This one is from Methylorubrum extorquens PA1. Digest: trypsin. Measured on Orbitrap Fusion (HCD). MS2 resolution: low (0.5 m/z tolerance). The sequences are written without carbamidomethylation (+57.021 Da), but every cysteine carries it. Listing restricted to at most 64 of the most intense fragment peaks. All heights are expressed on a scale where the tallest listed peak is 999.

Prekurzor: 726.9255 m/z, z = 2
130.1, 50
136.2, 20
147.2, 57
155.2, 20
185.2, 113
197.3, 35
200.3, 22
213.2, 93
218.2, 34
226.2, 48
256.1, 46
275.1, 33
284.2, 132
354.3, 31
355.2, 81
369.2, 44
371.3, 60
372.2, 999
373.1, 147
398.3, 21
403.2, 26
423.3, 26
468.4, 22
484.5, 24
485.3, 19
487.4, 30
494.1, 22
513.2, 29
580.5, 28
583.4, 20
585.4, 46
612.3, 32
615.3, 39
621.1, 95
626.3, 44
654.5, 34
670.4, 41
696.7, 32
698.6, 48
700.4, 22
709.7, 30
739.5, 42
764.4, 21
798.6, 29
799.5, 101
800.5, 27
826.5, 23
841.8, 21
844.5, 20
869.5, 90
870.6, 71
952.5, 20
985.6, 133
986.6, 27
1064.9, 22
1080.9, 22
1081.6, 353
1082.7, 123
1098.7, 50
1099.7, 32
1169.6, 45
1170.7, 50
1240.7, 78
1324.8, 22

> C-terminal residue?
K = lysine.

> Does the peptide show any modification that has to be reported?
No, none to report.

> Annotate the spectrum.
130.1 is y(1)-NH3 | 147.2 is y(1) | 185.2 is a(2) | 213.2 is b(2) | 218.2 is y(2) | 256.1 is a(3) | 275.1 is y(3) | 284.2 is b(3) | 354.3 is y(4)-H2O | 355.2 is b(4) | 372.2 is y(4) | 373.1 is y(4) M+1 | 468.4 is b(5) | 487.4 is y(5) | 583.4 is b(6) | 585.4 is y(12)++ | 615.3 is y(6) | 621.1 is y(13)++ | 654.5 is b(7) | 670.4 is y(14)++ | 799.5 is y(8) | 800.5 is y(8) M+1 | 985.6 is y(10) | 986.6 is y(10) M+1 | 1081.6 is b(11) | 1082.7 is b(11) M+1 | 1098.7 is y(11) | 1099.7 is y(11) M+1 | 1169.6 is y(12) | 1240.7 is y(13)

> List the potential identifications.
* LVAALDAALKDPGAK [0.99]

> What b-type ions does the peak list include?
b2, b3, b4, b5, b6, b7 and b11.